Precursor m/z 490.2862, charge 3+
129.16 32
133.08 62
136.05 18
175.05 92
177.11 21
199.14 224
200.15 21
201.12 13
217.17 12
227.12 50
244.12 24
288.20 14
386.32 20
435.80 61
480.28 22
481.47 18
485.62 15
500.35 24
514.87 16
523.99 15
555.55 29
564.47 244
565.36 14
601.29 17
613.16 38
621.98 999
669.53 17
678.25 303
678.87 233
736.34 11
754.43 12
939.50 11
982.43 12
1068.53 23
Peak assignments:
ion	m/z
y1 +R	175.05
y6(2+)	386.32
y7(2+) +V	435.80
y8(2+) +E	500.35
y9(2+) +Q	564.47
y10(2+) +D	621.98
y11(2+) +I	678.25
b2 +II	227.12
b8	939.50
a2	199.14
Candidates, best first:
1. IIDQEVK[+42.0106]ALIER, very low
Measured neutral mass: 1467.837 Da

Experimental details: For digestion, trypsin was used. The peptide ions were fragmented by HCD; the mass spectrometer was Orbitrap Fusion. Fragment masses are of low resolution, good to about 0.5 m/z.